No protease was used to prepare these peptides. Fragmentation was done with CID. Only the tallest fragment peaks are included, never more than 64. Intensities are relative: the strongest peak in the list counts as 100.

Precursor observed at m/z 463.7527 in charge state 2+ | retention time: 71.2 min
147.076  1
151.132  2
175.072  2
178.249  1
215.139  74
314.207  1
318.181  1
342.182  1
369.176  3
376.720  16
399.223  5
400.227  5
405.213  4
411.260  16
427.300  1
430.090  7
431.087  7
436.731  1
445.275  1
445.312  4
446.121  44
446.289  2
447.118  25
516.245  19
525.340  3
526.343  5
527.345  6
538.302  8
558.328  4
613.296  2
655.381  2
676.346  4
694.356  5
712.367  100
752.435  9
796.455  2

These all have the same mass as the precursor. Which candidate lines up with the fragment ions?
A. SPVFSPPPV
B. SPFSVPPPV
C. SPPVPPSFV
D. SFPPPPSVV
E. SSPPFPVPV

Which one? E, SSPPFPVPV.

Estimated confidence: confident
Ions assigned:
147.076 → a2
175.072 → b2
215.139 → y2
314.207 → y3
342.182 → internal PPF
369.176 → b4
411.260 → y4
516.245 → b5
538.302 → internal PPFPV
558.328 → y5
613.296 → b6
655.381 → y6
694.356 → b7-H2O
712.367 → b7
752.435 → y7